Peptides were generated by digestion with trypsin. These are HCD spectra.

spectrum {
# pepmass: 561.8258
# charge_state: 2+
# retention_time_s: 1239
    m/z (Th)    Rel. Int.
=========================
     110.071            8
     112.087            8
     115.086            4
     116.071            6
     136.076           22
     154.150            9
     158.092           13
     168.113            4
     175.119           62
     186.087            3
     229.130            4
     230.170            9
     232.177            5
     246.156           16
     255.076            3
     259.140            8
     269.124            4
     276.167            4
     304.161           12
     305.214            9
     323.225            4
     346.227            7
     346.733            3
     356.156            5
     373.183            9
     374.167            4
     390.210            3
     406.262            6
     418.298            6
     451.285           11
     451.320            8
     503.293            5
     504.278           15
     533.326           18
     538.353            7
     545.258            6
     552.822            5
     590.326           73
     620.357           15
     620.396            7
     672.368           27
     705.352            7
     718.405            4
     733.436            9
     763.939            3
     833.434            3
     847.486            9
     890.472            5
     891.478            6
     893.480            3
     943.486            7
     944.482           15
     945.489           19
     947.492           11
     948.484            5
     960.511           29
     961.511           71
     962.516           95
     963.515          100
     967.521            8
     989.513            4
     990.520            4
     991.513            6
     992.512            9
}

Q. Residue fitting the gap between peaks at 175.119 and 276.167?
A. The gap amounts to 101.048; the matching residue is threonine (T) at residue mass 101.048.

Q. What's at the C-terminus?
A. R = arginine.

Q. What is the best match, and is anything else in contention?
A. (+304.21)-LDSLNTR
Estimated probability: 0.99

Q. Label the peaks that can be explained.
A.
112.09: imm. R-17
158.09: y1-17
175.12: y1
259.14: y2-17
276.17: y2
305.21: intact tag
373.18: y3-17
390.21: y3
418.30: b1
503.29: y4
533.33: b2
552.82: precursor-18(2+)
590.33: y5
620.36: b3
705.35: y6
733.44: b4
847.49: b5

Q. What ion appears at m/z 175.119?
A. The ion y1 accounts for m/z 175.119: the last residue (R), charge 1+.

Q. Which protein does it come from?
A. Pyruvate carboxylase, mitochondrial (Pc, Q05920), residues 1030 to 1036; the same sequence is also encoded elsewhere (other genes: 1).

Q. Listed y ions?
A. y1, y2, y3, y4, y5 and y6.